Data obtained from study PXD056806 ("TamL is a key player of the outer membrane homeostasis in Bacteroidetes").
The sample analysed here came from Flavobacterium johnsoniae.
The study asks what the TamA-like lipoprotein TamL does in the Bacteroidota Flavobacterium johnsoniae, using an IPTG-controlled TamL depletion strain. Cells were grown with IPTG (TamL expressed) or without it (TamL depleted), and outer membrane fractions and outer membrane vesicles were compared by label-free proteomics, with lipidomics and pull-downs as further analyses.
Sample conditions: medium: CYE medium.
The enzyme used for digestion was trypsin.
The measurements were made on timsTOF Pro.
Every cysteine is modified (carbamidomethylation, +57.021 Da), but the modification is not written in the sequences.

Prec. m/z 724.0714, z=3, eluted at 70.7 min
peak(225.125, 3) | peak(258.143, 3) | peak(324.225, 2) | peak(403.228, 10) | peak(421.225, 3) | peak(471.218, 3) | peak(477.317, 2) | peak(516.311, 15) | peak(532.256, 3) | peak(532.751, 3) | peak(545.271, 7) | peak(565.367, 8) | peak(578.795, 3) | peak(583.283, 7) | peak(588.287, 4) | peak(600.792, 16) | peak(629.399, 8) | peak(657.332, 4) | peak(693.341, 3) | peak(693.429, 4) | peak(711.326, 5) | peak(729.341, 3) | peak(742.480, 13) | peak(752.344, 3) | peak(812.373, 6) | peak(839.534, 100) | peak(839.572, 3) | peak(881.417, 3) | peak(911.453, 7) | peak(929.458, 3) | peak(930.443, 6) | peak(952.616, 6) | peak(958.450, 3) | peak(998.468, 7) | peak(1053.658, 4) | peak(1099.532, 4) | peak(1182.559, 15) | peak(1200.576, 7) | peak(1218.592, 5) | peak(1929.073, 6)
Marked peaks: 225.125 [b2-18]; 258.143 [y2-17]; 324.225 [internal LPL]; 403.228 [y4]; 516.311 [y5]; 565.367 [internal PLIIGA]; 600.792 [b12-18^2+]; 629.399 [y6]; 657.332 [b13-18^2+]; 711.326 [b7-18]; 729.341 [b7]; 742.480 [y7]; 812.373 [b8-18]; 839.534 [y8]; 911.453 [b9-18]; 929.458 [b9]; 952.616 [y9]; 998.468 [b10-18]; 1053.658 [y10]; 1099.532 [b11-18]; 1200.576 [b12-18]; 1218.592 [b12]
Best hit: EIDGGKETVSTTLPLIIGAQK, 0.90
PTMs: none
Chemical formula: C95H164N24O33
Intensity explained: 75%
Neutral mass: 2169.192 Da
Order not fixed by the main ion series: E1-E7, T8-V9, S10-T11, G18-K21